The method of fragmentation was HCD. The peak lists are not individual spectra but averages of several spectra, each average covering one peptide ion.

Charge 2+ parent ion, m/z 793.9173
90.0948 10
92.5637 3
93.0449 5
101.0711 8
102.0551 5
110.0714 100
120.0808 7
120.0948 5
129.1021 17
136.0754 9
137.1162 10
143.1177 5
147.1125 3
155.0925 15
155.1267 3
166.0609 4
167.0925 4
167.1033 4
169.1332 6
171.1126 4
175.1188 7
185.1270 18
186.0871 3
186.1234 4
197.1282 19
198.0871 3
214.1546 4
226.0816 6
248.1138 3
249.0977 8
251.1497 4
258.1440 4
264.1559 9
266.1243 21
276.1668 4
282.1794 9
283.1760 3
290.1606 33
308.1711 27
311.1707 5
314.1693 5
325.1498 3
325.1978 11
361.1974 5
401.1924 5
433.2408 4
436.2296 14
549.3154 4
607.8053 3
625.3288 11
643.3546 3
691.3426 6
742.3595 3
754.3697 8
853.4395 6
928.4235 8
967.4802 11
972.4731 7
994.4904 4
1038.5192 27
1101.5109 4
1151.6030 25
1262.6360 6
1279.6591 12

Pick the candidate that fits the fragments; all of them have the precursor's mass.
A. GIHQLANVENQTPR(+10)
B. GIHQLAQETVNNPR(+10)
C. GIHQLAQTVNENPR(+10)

GIHQLANVENQTPR(+10), listed as A. How many b and y ions does each candidate match? 13 for A, 10 for B and 10 for C.

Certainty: firm, 99%
Assigned peaks:
101.0711: Imm-Q
102.0551: Imm-E
110.0714: Imm-H
143.1177: a2+
171.1126: b2+
185.1270: y1+
186.0871: int. AN
251.1497: int. IH
266.1243: int. HQ
282.1794: y2+
290.1606: b3-H2O+
308.1711: b3+
436.2296: b4+
549.3154: b5+
625.3288: y5+
754.3697: y6+
853.4395: y7+
967.4802: y8+
1038.5192: y9+
1151.6030: y10+
1262.6360: y11-NH3+
1279.6591: y11+